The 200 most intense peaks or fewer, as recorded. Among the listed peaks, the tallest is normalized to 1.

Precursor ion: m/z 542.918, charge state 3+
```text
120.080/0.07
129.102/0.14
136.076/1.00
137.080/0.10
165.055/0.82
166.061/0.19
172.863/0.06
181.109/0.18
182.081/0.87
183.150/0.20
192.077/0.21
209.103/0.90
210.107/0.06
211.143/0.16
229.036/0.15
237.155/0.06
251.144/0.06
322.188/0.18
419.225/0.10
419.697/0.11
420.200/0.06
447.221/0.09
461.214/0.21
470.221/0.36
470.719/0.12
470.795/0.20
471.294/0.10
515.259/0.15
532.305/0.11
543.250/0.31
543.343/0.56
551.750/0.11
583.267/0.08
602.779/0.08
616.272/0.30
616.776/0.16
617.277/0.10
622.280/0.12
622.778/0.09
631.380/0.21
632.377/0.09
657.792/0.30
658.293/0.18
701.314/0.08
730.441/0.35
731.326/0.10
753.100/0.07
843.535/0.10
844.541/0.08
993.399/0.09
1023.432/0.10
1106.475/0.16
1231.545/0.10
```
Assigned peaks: 182.081 is y1+ +Y, 209.103 is b2+ +AH, 322.188 is b3+ +L, 419.697 is b7++, 470.221 is b8++ +T, 551.750 is b9++ +Y, 1231.545 is b10+ +E, 616.272 is b10++, 461.214 is b8-H2O++, 657.792 is b11-H2O++, 181.109 is a2+, 136.076 is imm Y, 137.080 is imm Y isotope, 210.107 is b2+ isotope, 420.200 is b7++ isotope, 470.719 is b8++ isotope, 616.776 is b10++ isotope, 617.277 is b10++ 2nd isotope, 658.293 is b11-H2O++ isotope
Candidates, best first:
1. AHLEYSHTYETLY, almost certain
PTMs: none | Calculated monoisotopic mass: 1625.7362 Da | Intensity explained: 49% | Cleavages seen: 7 of 12 | From protein: F-box only protein 41 (FBXO41, Q8TF61) | Observed mass: 1625.732 Da | Specificity: one end was not made by the enzyme | Order not fixed by the main ion series: A1-H2, E4-H7, T11-L12

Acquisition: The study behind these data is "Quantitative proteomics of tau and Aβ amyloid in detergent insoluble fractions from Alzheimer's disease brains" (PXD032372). Organism of origin: Homo sapiens. Protein digestion was performed with trypsin. For these measurements the instrument was Orbitrap Eclipse and fragmentation was done by HCD.